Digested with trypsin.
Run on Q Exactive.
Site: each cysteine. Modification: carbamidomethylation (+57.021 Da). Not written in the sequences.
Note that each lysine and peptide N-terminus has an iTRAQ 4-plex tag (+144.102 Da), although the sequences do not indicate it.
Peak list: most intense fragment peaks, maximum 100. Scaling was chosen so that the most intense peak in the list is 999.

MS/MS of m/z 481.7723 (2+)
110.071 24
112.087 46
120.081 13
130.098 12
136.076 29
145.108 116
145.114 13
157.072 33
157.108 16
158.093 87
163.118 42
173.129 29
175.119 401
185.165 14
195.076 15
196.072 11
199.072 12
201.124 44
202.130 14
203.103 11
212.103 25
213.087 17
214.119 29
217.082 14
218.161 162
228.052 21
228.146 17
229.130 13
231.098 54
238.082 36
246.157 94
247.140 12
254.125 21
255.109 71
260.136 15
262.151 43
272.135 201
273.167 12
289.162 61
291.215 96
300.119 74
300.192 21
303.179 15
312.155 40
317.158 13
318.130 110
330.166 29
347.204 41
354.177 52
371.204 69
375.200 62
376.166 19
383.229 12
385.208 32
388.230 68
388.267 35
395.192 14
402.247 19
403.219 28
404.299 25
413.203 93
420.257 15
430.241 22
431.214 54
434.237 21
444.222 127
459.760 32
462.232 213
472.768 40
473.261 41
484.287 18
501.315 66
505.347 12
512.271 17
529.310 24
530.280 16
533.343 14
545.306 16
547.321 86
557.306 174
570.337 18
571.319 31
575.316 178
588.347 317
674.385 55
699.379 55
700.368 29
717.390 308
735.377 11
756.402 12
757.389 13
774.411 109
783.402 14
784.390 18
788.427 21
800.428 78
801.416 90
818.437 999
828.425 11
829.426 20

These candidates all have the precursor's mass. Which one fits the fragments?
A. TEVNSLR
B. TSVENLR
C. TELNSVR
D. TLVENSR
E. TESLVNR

Chosen: E (TESLVNR). Count of matched b and y ions: 6 for A, 5 for B, 6 for C, 5 for D and 12 for E.

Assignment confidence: 99%
Peak assignments: 112.087 = immonium R-NH3, 145.108 = tag ion, 157.108 = y1-H2O+, 158.093 = y1-NH3+, 173.129 = SL-CO internal, 175.119 = y1+, 199.072 = ES-H2O internal, 201.124 = SL internal, 214.119 = VN internal, 217.082 = ES internal, 218.161 = a1+, 246.157 = b1+, 272.135 = y2-NH3+, 289.162 = y2+, 300.192 = SLV internal, 312.155 = ESL-H2O internal, 330.166 = ESL internal, 347.204 = a2+, 371.204 = y3-NH3+, 375.200 = b2+, 388.230 = y3+, 434.237 = a3+, 444.222 = b3-H2O+, 462.232 = b3+, 472.768 = parent-H2O++, 473.261 = parent-NH3++, 484.287 = y4-NH3+, 501.315 = y4+, 547.321 = a4+, 557.306 = b4-H2O+, 570.337 = y5-H2O+, 571.319 = y5-NH3+, 575.316 = b4+, 588.347 = y5+, 674.385 = b5+, 699.379 = y6-H2O+, 700.368 = y6-NH3+, 717.390 = y6+, 788.427 = b6+